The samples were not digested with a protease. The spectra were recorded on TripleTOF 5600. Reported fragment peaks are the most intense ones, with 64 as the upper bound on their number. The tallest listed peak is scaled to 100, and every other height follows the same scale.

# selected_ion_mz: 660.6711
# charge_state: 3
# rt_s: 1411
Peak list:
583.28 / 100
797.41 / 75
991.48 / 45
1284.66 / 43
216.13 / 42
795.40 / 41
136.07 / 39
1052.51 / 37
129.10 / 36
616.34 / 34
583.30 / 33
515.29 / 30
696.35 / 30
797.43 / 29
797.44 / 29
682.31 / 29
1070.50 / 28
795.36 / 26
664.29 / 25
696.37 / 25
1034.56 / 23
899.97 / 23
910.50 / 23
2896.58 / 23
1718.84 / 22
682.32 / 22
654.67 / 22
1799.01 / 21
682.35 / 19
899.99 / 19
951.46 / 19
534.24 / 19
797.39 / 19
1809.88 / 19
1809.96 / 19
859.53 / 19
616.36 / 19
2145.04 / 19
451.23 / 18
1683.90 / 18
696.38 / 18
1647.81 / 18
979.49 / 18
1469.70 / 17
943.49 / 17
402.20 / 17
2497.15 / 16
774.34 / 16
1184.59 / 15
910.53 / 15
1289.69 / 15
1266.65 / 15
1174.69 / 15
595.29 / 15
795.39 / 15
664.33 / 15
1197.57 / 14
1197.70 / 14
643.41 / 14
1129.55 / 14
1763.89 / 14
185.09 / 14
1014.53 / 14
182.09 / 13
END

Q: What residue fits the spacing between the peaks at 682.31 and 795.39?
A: Delta = 113.08; match: leucine or isoleucine (L/I) (residue mass 113.08).

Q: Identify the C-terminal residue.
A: Y, that is, tyrosine.

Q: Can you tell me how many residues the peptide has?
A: 18 residues.

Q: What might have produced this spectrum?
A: KDSTYSLSSTLTLSKADY (firm, 99%)

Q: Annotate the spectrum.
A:
imm(Y)	136.07
y1	182.09
a2	216.13
int. SKAD	402.20
int. YSLS	451.23
y5	583.28
b11-H2O 2+	583.30
b5	595.29
parent-H2O 3+	654.67
b6-H2O	664.29
b6	682.31
y6	696.35
b7	795.39
y7	797.41
b17 2+	899.97
y8	910.50
b9-H2O	951.46
b10-H2O	1052.51
b10	1070.50
b12-H2O	1266.65
b12	1284.66
b16	1683.90
y16-H2O	1718.84

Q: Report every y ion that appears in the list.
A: y1, y5, y6, y7 and y8.